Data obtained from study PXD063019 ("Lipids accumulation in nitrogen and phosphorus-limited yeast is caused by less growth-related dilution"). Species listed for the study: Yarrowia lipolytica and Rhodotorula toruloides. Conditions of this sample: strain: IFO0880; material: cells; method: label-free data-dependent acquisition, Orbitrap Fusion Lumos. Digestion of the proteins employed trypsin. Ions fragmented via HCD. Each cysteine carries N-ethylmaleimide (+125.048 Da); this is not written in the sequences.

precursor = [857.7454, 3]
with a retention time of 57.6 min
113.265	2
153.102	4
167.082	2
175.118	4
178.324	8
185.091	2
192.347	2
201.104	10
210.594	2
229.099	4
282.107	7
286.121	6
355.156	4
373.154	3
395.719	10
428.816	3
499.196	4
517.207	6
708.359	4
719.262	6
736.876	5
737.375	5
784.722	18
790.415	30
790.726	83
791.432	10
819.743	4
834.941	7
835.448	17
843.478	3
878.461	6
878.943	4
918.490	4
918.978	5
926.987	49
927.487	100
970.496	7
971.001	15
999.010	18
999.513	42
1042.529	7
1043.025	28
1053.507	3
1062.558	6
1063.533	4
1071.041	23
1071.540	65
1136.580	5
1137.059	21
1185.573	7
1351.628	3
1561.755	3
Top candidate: DSPMGSGSPSPVGSPVVGADGSAPFRR [0.90]
Mods: none
Monoisotopic mass: 2570.2183 Da
Explained intensity: 47%
Measured neutral mass: 2570.214 Da
Identified fragments:
927.49 y19²⁺ 13C
926.99 y19²⁺
999.51 y21²⁺ 13C
1071.04 y23²⁺
999.01 y21²⁺
971.00 y20²⁺ 13C
395.72 y7²⁺
282.11 b3-H2O
970.50 y20²⁺
1042.53 y22²⁺
834.94 y17²⁺
878.46 y18²⁺
517.21 PMGSGS internal
719.26 b8
286.12 PMG internal
737.38 y15²⁺ 13C
736.88 y15²⁺
175.12 y1
708.36 y14²⁺
373.15 SPMG internal